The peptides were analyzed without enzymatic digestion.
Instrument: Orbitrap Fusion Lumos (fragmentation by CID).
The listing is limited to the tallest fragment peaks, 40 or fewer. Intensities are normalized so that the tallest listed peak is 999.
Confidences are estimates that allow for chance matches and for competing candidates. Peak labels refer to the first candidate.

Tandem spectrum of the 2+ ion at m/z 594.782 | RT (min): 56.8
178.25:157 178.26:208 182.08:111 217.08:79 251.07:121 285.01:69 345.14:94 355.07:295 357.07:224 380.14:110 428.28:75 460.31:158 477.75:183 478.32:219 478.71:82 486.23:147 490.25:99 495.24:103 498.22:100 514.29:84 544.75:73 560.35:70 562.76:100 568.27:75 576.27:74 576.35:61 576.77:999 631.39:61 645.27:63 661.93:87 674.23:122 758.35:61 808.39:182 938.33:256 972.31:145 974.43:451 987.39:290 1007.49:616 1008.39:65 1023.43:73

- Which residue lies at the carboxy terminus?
  That is tyrosine (Y).

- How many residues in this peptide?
  Residues: 9.

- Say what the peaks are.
  182.08,y1 +Y
345.14,y2 +Y
645.27,y4 +HY
758.35,y5 +L
974.43,y7 +TD
1007.49,b8
478.71,y7-H2O^2+
495.24,b8-H2O^2+

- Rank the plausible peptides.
  LTTDLHYYY (confidence 0.99)

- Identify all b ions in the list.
  b8.